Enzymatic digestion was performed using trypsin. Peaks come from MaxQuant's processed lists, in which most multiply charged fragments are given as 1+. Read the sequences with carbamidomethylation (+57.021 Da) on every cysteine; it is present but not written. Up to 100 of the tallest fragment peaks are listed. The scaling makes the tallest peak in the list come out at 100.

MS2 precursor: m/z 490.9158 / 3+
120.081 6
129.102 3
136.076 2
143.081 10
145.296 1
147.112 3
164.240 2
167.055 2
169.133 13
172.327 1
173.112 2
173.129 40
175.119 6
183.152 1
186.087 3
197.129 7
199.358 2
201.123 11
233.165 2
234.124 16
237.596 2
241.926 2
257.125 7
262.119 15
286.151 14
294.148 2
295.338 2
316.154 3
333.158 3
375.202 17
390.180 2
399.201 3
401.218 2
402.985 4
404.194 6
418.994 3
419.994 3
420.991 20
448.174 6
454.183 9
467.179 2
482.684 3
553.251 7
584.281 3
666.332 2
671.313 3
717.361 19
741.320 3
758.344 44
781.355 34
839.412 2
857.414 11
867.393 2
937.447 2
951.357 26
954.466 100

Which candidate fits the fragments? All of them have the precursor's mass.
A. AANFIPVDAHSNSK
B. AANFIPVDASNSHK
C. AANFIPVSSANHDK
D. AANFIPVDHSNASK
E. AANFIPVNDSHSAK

AANFIPVSSANHDK, labeled C. b and y ions matched to peaks: 7 for A, 7 for B, 10 for C, 7 for D and 7 for E.

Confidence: 0.99
Labelled peaks: 147.11 y1, 399.20 y3, 584.28 y5, 671.31 y6, 758.34 y7, 857.41 y8, 954.47 y9, 143.08 b2, 257.13 b3, 404.19 b4, 129.10 y1-H2O, 741.32 y7-NH3, 937.45 y9-NH3, 333.16 ANF internal, 375.20 NFI internal, 120.08 F immonium